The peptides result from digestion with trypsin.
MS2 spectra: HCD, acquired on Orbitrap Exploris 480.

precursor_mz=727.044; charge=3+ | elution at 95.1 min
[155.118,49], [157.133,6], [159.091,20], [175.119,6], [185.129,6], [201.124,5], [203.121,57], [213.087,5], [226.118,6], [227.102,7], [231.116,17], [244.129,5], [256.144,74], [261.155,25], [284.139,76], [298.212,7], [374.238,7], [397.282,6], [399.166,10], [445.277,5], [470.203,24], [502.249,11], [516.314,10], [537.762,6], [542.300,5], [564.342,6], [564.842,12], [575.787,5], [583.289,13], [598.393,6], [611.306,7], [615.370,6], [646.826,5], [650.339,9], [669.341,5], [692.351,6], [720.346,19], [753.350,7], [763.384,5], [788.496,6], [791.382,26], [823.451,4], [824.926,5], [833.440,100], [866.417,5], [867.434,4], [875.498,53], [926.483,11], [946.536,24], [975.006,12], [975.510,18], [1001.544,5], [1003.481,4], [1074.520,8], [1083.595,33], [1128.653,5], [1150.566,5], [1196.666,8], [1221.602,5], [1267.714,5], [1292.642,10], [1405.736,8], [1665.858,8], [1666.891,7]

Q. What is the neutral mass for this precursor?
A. (m/z − 1.00728) × 3 = 2178.110 Da.

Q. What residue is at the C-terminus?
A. Lysine, symbol K.

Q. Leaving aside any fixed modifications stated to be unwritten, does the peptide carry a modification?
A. No.

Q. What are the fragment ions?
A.
261.155 y2 +NK
374.238 y3 +I
445.277 y4 +A
516.314 y5 +A
875.498 y8 +PYV
946.536 y9 +A
1083.595 y10 +H
542.300 y10 2+
1196.666 y11 +I
1267.714 y12 +A
1665.858 y15 +PDW
833.440 y15 2+
926.483 y16 2+ +W
975.006 y17 2+ +P
650.339 y17 3+
231.116 b2 +VM
611.306 b5 +PWP
244.129 y2-NH3
824.926 y15-NH3 2+
203.121 a2
157.133 int. AI-CO
185.129 int. AI
213.087 int. PD
256.144 int. PW-CO
284.139 int. PW
399.166 int. WPD
470.203 int. PDWA
583.289 int. PDWAI
720.346 int. PDWAIH
159.091 imm(W)
975.510 y17 2+ iso1

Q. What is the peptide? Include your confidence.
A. VMPWPDWAIHAPYVAAINK
Match probability: 0.99